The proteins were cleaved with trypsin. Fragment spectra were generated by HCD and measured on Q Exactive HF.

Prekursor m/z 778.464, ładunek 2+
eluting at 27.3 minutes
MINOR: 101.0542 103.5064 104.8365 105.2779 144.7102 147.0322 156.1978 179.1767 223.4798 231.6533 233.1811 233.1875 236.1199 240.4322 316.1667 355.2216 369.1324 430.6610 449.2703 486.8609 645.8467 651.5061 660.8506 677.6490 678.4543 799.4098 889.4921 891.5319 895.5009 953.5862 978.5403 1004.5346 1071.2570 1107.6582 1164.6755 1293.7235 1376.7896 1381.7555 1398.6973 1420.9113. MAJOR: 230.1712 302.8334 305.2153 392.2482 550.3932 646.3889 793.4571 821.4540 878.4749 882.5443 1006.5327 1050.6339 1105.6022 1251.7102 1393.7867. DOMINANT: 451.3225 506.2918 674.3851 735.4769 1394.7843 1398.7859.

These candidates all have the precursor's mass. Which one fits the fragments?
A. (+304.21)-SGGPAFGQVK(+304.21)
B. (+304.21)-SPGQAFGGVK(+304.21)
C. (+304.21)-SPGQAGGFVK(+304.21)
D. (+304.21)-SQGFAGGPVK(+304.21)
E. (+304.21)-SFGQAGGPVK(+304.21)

Answer: A
Matched b and y fragment ions: 17 for A, 8 for B, 8 for C, 6 for D and 6 for E.

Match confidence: 99%
Matched peaks:
305.22  cleaved tag
316.17  PAF internal
392.25  b1
449.27  b2
451.32  y1
506.29  b3
550.39  y2
646.39  a5
674.39  b5
678.45  y3
735.48  y4
793.46  a6
821.45  b6
878.47  b7
882.54  y5
953.59  y6
978.54  a8
1006.53  b8
1050.63  y7
1105.60  b9
1107.66  y8
1164.68  y9